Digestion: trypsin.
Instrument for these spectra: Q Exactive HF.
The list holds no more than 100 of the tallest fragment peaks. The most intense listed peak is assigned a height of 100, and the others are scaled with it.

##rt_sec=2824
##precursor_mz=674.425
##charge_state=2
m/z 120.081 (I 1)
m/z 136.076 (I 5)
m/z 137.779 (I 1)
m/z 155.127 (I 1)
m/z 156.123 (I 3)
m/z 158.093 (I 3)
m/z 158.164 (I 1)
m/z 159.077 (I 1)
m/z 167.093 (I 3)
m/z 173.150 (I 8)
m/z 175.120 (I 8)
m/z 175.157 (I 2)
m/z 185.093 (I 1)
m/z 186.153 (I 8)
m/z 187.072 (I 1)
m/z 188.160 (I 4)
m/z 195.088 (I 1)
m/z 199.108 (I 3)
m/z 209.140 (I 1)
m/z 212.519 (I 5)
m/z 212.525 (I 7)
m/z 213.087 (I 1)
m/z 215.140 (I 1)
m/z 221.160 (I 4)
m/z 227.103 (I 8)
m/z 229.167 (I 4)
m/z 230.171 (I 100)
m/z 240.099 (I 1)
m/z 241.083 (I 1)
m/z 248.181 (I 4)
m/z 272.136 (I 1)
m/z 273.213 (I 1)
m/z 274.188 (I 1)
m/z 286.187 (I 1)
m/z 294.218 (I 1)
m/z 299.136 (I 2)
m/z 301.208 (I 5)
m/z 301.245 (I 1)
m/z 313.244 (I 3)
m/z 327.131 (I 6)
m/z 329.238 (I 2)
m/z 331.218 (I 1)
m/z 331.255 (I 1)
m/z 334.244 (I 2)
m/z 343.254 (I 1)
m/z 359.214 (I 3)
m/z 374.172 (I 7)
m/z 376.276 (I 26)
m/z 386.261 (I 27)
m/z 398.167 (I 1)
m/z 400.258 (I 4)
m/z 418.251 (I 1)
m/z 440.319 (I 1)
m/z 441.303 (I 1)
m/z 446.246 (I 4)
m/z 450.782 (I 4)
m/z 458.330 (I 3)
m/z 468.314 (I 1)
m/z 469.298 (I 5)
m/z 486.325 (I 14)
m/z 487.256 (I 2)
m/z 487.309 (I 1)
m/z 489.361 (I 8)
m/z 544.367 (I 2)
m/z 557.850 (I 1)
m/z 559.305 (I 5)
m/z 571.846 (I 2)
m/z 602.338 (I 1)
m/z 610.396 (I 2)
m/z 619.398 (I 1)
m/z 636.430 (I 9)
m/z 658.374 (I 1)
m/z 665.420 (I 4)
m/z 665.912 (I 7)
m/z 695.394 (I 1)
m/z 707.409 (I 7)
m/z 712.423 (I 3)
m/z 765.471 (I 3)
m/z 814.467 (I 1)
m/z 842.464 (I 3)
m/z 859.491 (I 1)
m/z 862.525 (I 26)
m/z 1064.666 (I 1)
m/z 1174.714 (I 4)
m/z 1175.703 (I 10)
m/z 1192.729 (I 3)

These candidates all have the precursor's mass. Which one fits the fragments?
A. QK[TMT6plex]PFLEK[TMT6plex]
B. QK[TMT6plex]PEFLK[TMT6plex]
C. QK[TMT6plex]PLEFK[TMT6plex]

B = QK[TMT6plex]PEFLK[TMT6plex]. Matched b and y ions by option: 5 for A, 9 for B and 5 for C.

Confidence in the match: confident, 99%
Peak assignments:
mz,ion
120.081,F immonium
230.171,tag ion
374.172,PEF internal
376.276,y1+
458.330,a2+
468.314,b2-H2O+
469.298,b2-NH3+
486.325,b2+
487.256,PEFL internal
489.361,y2+
610.396,y6++
619.398,y3-NH3+
636.430,y3+
665.420,precursor-H2O++
665.912,precursor-NH3++
695.394,b4-NH3+
712.423,b4+
765.471,y4+
842.464,b5-NH3+
859.491,b5+
862.525,y5+